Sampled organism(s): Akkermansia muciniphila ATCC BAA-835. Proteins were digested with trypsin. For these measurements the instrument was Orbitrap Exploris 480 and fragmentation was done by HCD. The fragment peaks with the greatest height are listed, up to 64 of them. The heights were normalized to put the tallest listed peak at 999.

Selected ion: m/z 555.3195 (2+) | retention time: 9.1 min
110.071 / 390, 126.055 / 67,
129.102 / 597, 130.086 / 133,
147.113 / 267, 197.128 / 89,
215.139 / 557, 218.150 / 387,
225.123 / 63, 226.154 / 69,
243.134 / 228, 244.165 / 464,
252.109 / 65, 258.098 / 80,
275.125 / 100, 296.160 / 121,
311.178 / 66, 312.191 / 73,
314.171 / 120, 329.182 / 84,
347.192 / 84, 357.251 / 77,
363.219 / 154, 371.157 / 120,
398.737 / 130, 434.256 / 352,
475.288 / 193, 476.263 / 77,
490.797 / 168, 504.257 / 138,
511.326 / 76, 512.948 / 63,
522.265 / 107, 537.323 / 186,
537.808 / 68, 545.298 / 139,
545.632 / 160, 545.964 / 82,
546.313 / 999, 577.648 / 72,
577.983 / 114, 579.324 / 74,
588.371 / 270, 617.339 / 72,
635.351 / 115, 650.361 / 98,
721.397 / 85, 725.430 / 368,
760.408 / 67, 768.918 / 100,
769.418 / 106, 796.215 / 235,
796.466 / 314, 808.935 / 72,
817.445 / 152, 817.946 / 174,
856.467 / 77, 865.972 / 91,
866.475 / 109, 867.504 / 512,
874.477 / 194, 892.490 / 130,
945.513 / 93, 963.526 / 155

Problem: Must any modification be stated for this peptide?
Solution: Negative.

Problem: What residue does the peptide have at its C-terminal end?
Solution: K, lysine.

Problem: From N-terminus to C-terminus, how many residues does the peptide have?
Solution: A total of 10 residues.

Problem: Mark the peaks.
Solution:
| m/z | ion |
|---|---|
| 147.113 | y1 +K |
| 218.150 | y2 +A |
| 347.192 | y3 +E |
| 475.288 | y4 +K |
| 588.371 | y5 +L |
| 725.430 | y6 +H |
| 363.219 | y6++ |
| 796.466 | y7 +A |
| 398.737 | y7++ |
| 867.504 | y8 +A |
| 434.256 | y8++ |
| 490.797 | y9++ +L |
| 243.134 | b2 +EL |
| 314.171 | b3 +A |
| 522.265 | b5 +AH |
| 635.351 | b6 +L |
| 892.490 | b8 +KE |
| 963.526 | b9 +A |
| 129.102 | y1-H2O |
| 130.086 | y1-NH3 |
| 329.182 | y3-H2O |
| 225.123 | b2-H2O |
| 296.160 | b3-H2O |
| 504.257 | b5-H2O |
| 617.339 | b6-H2O |
| 874.477 | b8-H2O |
| 945.513 | b9-H2O |
| 215.139 | a2 |
| 546.313 | precursor-H2O++ |
| 110.071 | immonium H |

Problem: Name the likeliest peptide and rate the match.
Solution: ELAAHLKEAK [99%]

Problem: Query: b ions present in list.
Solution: b2, b3, b5, b6, b8 and b9.

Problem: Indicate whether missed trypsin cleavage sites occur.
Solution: 1 altogether: after K7.

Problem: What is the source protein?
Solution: Alpha/beta hydrolase (Amuc_0194, B2UM89), residues 70 to 79.

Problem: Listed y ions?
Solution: y1, y2, y3, y4, y5, y6, y7, y8 and y9.